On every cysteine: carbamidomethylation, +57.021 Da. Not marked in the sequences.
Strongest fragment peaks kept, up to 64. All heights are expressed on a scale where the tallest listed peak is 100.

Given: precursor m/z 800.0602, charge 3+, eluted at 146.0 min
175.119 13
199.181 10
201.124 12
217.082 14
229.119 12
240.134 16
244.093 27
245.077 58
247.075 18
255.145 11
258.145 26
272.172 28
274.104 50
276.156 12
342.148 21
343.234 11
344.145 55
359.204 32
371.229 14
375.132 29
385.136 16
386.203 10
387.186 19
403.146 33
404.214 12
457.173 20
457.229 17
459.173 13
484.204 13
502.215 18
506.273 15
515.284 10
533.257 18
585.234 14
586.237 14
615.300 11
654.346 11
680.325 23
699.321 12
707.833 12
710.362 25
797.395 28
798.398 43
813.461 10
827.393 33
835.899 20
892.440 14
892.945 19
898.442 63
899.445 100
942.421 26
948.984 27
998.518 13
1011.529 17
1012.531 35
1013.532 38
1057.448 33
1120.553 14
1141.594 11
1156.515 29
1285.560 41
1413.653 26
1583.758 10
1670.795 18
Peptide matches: {"SADEVLISGIKEVDDFFEQEK": 0.99}
Theoretical neutral mass: 2397.1588 Da; Matched intensity: 53%; Cleavages seen: 17 of 20; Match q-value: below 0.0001
Fragment annotation: 201.124 is IS internal, 217.082 is DE-CO internal, 229.119 is EV internal, 245.077 is DE internal, 258.145 is y2-H2O, 274.104 is b3, 276.156 is y2, 344.145 is DEV internal, 371.229 is IKE internal, 385.136 is b4-H2O, 386.203 is y3-H2O, 387.186 is y3-NH3, 403.146 is b4, 404.214 is y3, 457.229 is DEVL internal, 459.173 is EVDD internal, 484.204 is b5-H2O, 502.215 is b5, 533.257 is y4, 615.300 is b6, 680.325 is y5, 827.393 is y6, 835.899 is y14(2+), 892.440 is y15(2+), 892.945 is y15(2+) iso1, 942.421 is y7, 948.984 is y16(2+), 998.518 is y17(2+), 1057.448 is y8, 1120.553 is y19(2+), 1156.515 is y9, 1285.560 is y10, 1413.653 is y11, 1583.758 is y13, 1670.795 is y14

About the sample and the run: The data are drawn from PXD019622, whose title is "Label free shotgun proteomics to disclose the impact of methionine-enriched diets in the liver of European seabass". Sample from Dicentrarchus labrax. Recorded for this sample: material: liver; time: 85 days of feeding. The digest was prepared with trypsin. Acquisition instrument: Q Exactive.